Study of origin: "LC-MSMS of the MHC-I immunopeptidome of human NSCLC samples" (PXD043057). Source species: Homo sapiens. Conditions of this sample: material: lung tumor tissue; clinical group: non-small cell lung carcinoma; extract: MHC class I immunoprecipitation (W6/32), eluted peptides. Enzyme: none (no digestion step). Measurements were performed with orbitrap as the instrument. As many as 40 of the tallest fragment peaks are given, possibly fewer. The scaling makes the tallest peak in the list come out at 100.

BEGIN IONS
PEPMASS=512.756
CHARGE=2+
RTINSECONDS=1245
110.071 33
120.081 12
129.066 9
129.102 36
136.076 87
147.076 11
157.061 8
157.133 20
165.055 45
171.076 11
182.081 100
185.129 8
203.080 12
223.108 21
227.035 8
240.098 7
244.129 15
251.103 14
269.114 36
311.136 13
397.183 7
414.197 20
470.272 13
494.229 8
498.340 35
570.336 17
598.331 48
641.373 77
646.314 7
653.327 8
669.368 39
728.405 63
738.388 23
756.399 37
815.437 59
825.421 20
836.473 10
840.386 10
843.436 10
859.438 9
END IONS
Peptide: AIREQASSY [very strong]
Modifications: none
Matched intensity: 66%
Cleavages seen: 6 of 8
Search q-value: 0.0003
Source protein: Mitochondrial potassium channel (CCDC51, Q96ER9)
Taxon: Homo sapiens
Residues the ladder does not order: A1-I2, R3-E4
Labelled peaks:
m/z 182.081: y1
m/z 269.114: y2
m/z 840.386: y7
m/z 185.129: b2
m/z 470.272: b4
m/z 598.331: b5
m/z 669.368: b6
m/z 756.399: b7
m/z 843.436: b8
m/z 251.103: y2-H2O
m/z 738.388: b7-H2O
m/z 825.421: b8-H2O
m/z 157.133: a2
m/z 570.336: a5
m/z 641.373: a6
m/z 728.405: a7
m/z 815.437: a8
m/z 136.076: immonium Y